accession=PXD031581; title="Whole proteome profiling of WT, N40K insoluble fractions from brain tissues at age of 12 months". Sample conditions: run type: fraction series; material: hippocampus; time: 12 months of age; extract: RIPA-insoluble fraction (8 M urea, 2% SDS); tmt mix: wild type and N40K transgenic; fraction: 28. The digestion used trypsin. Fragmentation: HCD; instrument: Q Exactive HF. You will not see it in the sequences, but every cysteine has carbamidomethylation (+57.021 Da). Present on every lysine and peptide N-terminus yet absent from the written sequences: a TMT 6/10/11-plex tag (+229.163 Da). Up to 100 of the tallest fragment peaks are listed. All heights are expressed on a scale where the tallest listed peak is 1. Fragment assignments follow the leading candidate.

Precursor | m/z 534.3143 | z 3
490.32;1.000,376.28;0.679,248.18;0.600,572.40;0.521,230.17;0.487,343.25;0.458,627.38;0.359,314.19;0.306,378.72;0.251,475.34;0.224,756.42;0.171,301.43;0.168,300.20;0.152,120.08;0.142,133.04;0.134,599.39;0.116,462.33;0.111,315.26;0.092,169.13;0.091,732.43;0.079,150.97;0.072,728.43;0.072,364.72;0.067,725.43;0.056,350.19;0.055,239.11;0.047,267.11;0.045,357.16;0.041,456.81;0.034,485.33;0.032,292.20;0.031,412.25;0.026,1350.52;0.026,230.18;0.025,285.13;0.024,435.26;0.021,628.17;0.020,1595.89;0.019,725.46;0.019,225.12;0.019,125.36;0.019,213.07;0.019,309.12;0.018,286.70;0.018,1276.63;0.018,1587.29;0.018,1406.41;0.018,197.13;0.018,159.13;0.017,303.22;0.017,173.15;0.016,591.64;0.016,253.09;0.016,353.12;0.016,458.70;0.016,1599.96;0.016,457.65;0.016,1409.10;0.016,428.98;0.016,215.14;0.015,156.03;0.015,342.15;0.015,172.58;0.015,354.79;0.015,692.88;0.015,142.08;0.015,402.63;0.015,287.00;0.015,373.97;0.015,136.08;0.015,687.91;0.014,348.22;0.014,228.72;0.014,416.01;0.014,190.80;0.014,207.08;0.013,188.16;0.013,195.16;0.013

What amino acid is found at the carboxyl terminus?
That is lysine (K).

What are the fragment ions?
  120.08 imm. F
  133.04 imm. C(cam)
  169.13 PV-CO internal
  197.13 PV internal
  230.17 tag ion
  239.11 HE-CO internal
  267.11 HE internal
  285.13 FH internal
  286.70 y3++
  314.19 b3++
  315.26 a1
  343.25 b1
  357.16 CPV internal
  376.28 y1
  378.72 b4++
  435.26 b5++
  462.33 a2
  475.34 y2
  490.32 b2
  572.40 y3
  599.39 a3
  627.38 b3
  728.43 a4
  732.43 y4
  756.42 b4

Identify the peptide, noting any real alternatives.
LFHELCPVK
How sure: confident

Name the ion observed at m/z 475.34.
Assignment for m/z 475.34: y2, i.e. the last 2 residues (VK), charge 1+.

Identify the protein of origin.
DnaJ homolog subfamily C member 16 (Dnajc16, Q80TN4), residues 368 to 376.

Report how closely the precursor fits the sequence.
Theoretical m/z 534.3144; mass error -0.1 ppm.

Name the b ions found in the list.
b1, b2, b3, b4 and b5.